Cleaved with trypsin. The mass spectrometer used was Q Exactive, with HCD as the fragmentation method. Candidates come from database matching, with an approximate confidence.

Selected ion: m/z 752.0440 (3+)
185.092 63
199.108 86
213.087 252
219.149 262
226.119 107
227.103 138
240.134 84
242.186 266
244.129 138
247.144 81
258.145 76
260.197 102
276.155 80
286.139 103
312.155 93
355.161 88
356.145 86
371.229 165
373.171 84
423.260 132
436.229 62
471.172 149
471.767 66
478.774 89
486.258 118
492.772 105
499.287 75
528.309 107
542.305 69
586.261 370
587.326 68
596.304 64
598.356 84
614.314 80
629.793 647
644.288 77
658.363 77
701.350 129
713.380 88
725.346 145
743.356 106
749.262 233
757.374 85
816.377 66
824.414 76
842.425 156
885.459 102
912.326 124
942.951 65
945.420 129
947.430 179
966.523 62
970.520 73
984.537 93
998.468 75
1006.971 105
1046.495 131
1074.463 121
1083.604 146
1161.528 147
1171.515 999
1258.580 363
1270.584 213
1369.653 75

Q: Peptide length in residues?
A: 19 residues in total.

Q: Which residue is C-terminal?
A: Lysine, written K.

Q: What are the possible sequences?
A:
#1 IKEN[Deamidated]GVDKVVPEEDYDYIK (0.98)

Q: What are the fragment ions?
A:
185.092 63 n/a
199.108 86 PE-28 internal
213.087 252 n/a
219.149 262 n/a
226.119 107 n/a
227.103 138 PE internal
240.134 84 KE-18 internal
242.186 266 b2
244.129 138 DK internal
247.144 81 n/a
258.145 76 KE internal
260.197 102 y2
276.155 80 n/a
286.139 103 n/a
312.155 93 n/a
355.161 88 KEN[Deamidated]-18 internal
356.145 86 PEE internal
371.229 165 b3
373.171 84 KEN[Deamidated] internal
423.260 132 y3
436.229 62 n/a
471.172 149 PEED internal
471.767 66 n/a
478.774 89 n/a
486.258 118 b4
492.772 105 b9^2+
499.287 75 n/a
528.309 107 n/a
542.305 69 b10^2+
586.261 370 y9^2+
587.326 68 n/a
596.304 64 n/a
598.356 84 n/a
614.314 80 n/a
629.793 647 n/a
644.288 77 n/a
658.363 77 n/a
701.350 129 y5
713.380 88 n/a
725.346 145 n/a
743.356 106 n/a
749.262 233 PEEDYD internal
757.374 85 b7
816.377 66 y6
824.414 76 n/a
842.425 156 n/a
885.459 102 n/a
912.326 124 n/a
942.951 65 n/a
945.420 129 y7
947.430 179 n/a
966.523 62 b9-18
970.520 73 n/a
984.537 93 b9
998.468 75 n/a
1006.971 105 y17^2+
1046.495 131 n/a
1074.463 121 y8
1083.604 146 b10
1161.528 147 n/a
1171.515 999 y9
1258.580 363 n/a
1270.584 213 y10
1369.653 75 y11